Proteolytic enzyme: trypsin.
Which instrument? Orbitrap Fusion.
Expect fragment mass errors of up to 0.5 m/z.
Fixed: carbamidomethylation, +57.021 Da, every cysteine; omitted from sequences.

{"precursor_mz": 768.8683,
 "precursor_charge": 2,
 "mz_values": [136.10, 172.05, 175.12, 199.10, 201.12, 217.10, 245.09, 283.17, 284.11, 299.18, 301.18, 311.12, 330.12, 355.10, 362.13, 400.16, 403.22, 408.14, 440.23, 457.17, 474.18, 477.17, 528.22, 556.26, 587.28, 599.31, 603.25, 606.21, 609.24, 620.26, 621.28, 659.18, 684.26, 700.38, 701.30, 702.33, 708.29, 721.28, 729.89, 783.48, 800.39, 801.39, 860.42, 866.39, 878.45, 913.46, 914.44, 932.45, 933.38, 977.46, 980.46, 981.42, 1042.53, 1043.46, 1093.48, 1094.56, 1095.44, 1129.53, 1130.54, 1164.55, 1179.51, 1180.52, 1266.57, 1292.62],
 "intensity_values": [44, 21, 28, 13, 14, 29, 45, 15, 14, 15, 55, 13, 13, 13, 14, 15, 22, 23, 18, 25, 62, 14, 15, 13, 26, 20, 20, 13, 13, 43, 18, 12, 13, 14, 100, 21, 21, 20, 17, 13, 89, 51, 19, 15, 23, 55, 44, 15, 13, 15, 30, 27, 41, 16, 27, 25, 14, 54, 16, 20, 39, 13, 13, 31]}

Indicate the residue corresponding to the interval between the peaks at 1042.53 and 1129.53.
That is a gap of 87.00, so it matches serine (S) (residue mass 87.03).

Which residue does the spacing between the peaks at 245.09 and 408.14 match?
The observed gap, 163.05, agrees with the residue mass of tyrosine (Y), 163.06.

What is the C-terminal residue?
That is arginine (R).

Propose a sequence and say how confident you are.
DEYSELVNIANNR 0.99

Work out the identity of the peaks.
- 701.30: y6
- 800.39: y7
- 474.18: y4
- 913.46: y8
- 1129.53: y10
- 801.39: y7 13C
- 245.09: b2
- 136.10: immonium Y
- 1042.53: y9
- 1292.62: y11
- 217.10: a2
- 175.12: y1
- 587.28: y5
- 457.17: y4-NH3 or y8 2+
- 408.14: b3
- 403.22: y3
- 702.33: y6 13C
- 1130.54: y10 13C
- 1043.46: y9 13C
- 932.45: b8-H2O
- 477.17: b4-H2O
- 606.21: b5-H2O
- 684.26: y6-NH3

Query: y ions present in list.
y1, y3, y4, y5, y6, y7, y8, y9, y10 and y11.